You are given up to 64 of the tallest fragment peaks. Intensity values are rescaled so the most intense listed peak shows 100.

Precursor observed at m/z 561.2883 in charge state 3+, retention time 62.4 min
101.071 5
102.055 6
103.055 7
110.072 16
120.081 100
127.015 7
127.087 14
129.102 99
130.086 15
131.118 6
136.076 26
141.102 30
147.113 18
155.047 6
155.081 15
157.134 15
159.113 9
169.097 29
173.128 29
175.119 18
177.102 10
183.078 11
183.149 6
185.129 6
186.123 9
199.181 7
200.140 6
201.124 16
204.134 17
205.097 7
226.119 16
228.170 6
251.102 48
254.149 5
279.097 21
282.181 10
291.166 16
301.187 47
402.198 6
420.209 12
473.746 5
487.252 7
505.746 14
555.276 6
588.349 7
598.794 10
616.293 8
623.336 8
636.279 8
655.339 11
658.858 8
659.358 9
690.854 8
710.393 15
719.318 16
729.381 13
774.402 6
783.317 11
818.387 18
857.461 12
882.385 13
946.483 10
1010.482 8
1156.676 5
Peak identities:
147.11 → y1
204.13 → y2
291.17 → y3
420.21 → y4
636.28 → y6
783.32 → y7
882.39 → y8
1010.48 → y9
505.75 → y9++
555.28 → y10++
598.79 → y11++
655.34 → y12++
690.85 → y13++
205.10 → b2
129.10 → y1-H2O
130.09 → y1-NH3
186.12 → y2-H2O
402.20 → y4-H2O
719.32 → y7-CH4SO
818.39 → y8-CH4SO
946.48 → y9-CH4SO
473.75 → y9-CH4SO++
623.34 → y12-CH4SO++
658.86 → y13-CH4SO++
177.10 → a2
226.12 → internal-GPA
282.18 → internal-PAL
102.06 → Imm-E
120.08 → Imm-F
659.36 → y13-CH4SO++ iso1
Peptide call: FGPALSVKVM(+15.99)TDESGK
Match confidence: 0.99
PTMs: oxidation on M10; Mass error: +2.3 ppm; Explained intensity: 51%; Backbone bonds with an ion: 13 of 15; Precursor neutral mass: 1680.843 Da
Likely also present: DYILEGEPGK, 2+, precursor 560.78. Ions: b2 279.10, y3 301.19, y5 487.25, y6 616.29, y7 729.38

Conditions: Taxon: Homo sapiens. The sample: material: primary fibroblasts; treatment: untreated control; extract: nuclear protein fraction; method: LC-MS/MS Q Exactive, data-dependent, label-free. The proteins had been digested by trypsin. Which fragmentation method? HCD.